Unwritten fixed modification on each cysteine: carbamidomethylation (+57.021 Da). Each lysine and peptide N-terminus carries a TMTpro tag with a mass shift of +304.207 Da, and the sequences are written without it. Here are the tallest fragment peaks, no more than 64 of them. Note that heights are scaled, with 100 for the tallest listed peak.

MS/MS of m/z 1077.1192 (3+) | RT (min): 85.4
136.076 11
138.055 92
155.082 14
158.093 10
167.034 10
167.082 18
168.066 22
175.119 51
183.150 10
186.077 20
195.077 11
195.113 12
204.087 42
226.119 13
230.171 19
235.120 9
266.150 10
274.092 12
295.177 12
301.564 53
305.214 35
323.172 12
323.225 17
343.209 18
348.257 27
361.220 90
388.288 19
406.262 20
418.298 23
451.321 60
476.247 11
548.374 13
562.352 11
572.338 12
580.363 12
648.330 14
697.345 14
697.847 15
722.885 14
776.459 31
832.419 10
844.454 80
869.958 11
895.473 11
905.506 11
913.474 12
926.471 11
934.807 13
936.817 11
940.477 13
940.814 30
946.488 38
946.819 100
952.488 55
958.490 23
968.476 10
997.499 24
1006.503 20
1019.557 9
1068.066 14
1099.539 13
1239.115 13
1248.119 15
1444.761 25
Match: ISRDELS(+79.97)LEDS(+79.97)S(+79.97)RGES(+79.97)PVTADVSR
Conf.: medium, 80%
Close rivals: none of these (very low, 20%)
Neutral mass: 3228.336 Da
Explained peaks: 158.09 [y1-NH3]; 175.12 [y1]; 305.21 [whole tag]; 343.21 [y3-H2O]; 361.22 [y3]; 418.30 [b1]; 476.25 [y4]; 648.33 [y6]; 722.89 [b10-H3PO4^2]; 776.46 [b4]; 844.45 [y8]; 905.51 [b5]; 913.47 [y9-H3PO4]; 1099.54 [y11-H3PO4]; 1444.76 [b10-H3PO4]

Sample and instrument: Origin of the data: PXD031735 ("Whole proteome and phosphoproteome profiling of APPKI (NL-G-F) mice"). The origin of the sample is Mus musculus. Recorded for this sample: material: brain. Proteins were digested with trypsin. Tandem mass spectra were obtained on Q Exactive HF by means of HCD fragmentation.